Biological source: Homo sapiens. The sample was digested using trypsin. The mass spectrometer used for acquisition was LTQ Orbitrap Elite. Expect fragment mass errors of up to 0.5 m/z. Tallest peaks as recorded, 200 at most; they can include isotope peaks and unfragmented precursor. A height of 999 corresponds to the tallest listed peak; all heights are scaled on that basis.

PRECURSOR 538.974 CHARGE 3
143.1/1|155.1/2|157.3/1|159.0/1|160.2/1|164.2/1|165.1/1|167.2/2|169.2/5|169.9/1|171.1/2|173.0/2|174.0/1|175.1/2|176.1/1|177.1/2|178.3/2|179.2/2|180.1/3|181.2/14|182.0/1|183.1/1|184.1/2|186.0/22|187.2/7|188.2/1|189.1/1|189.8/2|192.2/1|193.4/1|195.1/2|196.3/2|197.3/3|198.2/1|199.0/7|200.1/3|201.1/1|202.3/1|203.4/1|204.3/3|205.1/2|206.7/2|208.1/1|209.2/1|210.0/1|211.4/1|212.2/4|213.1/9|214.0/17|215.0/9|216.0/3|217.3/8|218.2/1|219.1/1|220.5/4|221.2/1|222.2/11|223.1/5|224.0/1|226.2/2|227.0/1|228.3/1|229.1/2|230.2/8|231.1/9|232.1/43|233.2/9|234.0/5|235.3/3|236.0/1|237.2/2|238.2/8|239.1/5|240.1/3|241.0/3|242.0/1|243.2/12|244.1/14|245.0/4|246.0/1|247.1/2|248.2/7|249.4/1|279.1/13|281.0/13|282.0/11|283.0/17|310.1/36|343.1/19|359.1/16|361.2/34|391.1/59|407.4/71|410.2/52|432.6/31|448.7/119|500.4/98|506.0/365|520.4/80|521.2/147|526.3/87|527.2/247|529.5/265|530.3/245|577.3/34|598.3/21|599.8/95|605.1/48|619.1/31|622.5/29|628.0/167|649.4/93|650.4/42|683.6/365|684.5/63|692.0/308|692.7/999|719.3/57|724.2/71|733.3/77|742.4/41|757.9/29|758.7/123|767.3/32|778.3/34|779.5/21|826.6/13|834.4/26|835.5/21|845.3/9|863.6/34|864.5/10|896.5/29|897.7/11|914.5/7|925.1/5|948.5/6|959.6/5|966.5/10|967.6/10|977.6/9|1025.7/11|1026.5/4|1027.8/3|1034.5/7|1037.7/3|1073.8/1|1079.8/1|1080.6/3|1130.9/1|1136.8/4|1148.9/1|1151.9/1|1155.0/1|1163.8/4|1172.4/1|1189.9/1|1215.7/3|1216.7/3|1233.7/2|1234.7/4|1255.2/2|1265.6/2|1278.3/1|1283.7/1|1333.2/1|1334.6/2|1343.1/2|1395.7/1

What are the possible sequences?
VK(+4)ETQEDK(+4)LEGGAAK(+4) (almost certain, 99%)

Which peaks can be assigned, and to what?
407.4 y5, 649.4 y7, 391.1 y8++, 896.5 y9, 448.7 y9++, 577.3 y11++, 628.0 y12++, 692.7 y13++, 758.7 y14++, 506.0 y14+++, 232.1 b2, 361.2 b3, 719.3 b6, 834.4 b7, 605.1 b10++, 733.3 b14++, 683.6 y13-H2O++, 500.4 y14-NH3+++ or y14-H2O+++, 650.4 y7 iso1, 897.7 y9 iso1

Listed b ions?
b2, b3, b6, b7, b10 and b14.